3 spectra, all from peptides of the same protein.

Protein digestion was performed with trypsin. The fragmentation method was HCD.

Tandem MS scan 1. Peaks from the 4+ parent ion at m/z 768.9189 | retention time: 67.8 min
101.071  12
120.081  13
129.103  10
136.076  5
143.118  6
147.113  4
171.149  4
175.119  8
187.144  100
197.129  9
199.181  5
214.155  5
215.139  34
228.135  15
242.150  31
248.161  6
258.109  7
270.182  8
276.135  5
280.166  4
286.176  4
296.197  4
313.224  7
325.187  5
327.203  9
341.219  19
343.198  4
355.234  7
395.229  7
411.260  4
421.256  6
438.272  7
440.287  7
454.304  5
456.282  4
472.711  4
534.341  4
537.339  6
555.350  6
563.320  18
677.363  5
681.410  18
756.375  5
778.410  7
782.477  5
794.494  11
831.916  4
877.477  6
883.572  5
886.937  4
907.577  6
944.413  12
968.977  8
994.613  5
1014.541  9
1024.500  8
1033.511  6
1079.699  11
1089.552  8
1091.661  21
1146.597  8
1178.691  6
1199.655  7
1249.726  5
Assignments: 147.113 y1 +K; 248.161 y2 +T; 395.229 y3 +F; 563.320 y5 +PA; 677.363 y6 +N; 778.410 y7 +T; 877.477 y8 +V; 1014.541 y9 +H; 1199.655 y11 +GK; 968.977 y17++; 1089.552 y19++ +LQ; 215.139 b2 +TL; 286.176 b3 +A; 343.198 b4 +G; 456.282 b5 +L; 555.350 b6 +V; 782.477 b8 +VQ; 129.103 y1-H2O; 886.937 y16-NH3++; 1024.500 y18-NH3++; 197.129 b2-H2O; 325.187 b4-H2O; 438.272 b5-H2O; 537.339 b6-H2O; 187.144 a2; 214.155 internal QL-CO; 228.135 internal VQ; 242.150 internal QL; 258.109 internal QE; 270.182 internal GLV; 276.135 internal QF; 327.203 internal VVQ; 341.219 internal VQL; 355.234 internal QLL; 440.287 internal LVVQ; 454.304 internal VQLL; 101.071 imm. Q; 120.081 imm. F
Interpretation: TLAGLVVQLLQFQEDAFGKHVTNPAFTK
ID confidence: 0.99
Other contenders: none

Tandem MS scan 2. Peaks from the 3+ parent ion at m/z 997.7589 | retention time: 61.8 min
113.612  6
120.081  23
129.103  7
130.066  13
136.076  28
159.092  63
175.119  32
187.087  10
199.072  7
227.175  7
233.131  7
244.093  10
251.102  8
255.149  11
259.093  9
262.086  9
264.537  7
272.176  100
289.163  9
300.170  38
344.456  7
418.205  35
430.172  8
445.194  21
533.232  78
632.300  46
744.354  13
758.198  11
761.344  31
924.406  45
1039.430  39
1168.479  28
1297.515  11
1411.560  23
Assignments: 175.119 y1 +R; 289.163 y2 +N; 418.205 y3 +E; 533.232 y4 +D; 632.300 y5 +V; 761.344 y6 +E; 924.406 y7 +Y; 1039.430 y8 +D; 1168.479 y9 +E; 1297.515 y10 +E; 1411.560 y11 +N; 300.170 b2 +WI; 744.354 b6; 272.176 a2; 227.175 internal IL; 244.093 internal NE; 259.093 internal EE; 262.086 internal M(ox)N; 430.172 internal NEW; 445.194 internal LDTD; 120.081 imm. F; 136.076 imm. Y; 159.092 imm. W
Interpretation: WILDTDIFNEWM(ox)NEEDYEVDENR
ID confidence: 0.99
Other contenders: none

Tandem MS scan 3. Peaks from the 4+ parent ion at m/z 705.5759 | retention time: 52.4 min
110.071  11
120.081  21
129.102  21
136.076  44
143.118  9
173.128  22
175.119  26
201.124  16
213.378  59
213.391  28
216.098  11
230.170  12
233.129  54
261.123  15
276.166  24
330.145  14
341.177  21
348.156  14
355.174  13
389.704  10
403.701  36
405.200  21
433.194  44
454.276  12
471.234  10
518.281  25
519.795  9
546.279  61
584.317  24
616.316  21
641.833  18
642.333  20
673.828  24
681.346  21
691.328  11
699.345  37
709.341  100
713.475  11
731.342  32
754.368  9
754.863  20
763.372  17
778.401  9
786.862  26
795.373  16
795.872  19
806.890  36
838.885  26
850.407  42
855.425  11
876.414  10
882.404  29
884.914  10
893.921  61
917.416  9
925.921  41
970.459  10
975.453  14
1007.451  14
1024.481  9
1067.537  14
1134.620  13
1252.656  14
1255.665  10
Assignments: 175.119 y1 +R; 518.281 y4 +PVM(ox); 616.316 y9++; 673.828 y10++ +D; 731.342 y11++ +D; 795.373 y12++ +Q; 838.885 y13++ +S; 882.404 y14++ +S; 925.921 y15++ +S; 1007.451 y16++ +Y; 433.194 b4; 546.279 b5 +I; 709.341 b6 +Y; 355.174 b6++; 403.701 b7++ +P; 454.276 y4-CH4SO; 584.317 y9-CH4SO++; 641.833 y10-CH4SO++; 699.345 y11-CH4SO++; 763.372 y12-CH4SO++; 786.862 y12-NH3++; 806.890 y13-CH4SO++; 850.407 y14-CH4SO++; 893.921 y15-CH4SO++; 917.416 y15-NH3++; 975.453 y16-CH4SO++; 691.328 b6-H2O; 405.200 a4; 681.346 a6; 216.098 internal SQ; 233.129 internal YP-CO; 261.123 internal YP; 330.145 internal PYS-H2O; 348.156 internal PYS; 110.071 imm. H; 136.076 imm. Y; 642.333 y10-CH4SO++ isotope; 795.872 y12++ isotope
Interpretation: ASHHIYPYSSSQDDEEWLRPVM(ox)R
ID confidence: 0.99
Other contenders: none

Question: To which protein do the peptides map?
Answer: SWI/SNF complex subunit SMARCC1 (SMARCC1, Q92922, Homo sapiens).

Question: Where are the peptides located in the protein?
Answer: TLAGLVVQLLQFQEDAFGKHVTNPAFTK (76-103), ASHHIYPYSSSQDDEEWLRPVMR (202-224), WILDTDIFNEWMNEEDYEVDENR (269-291).

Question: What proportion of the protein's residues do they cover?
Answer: Coverage by residue: 74 of 1105 (7%).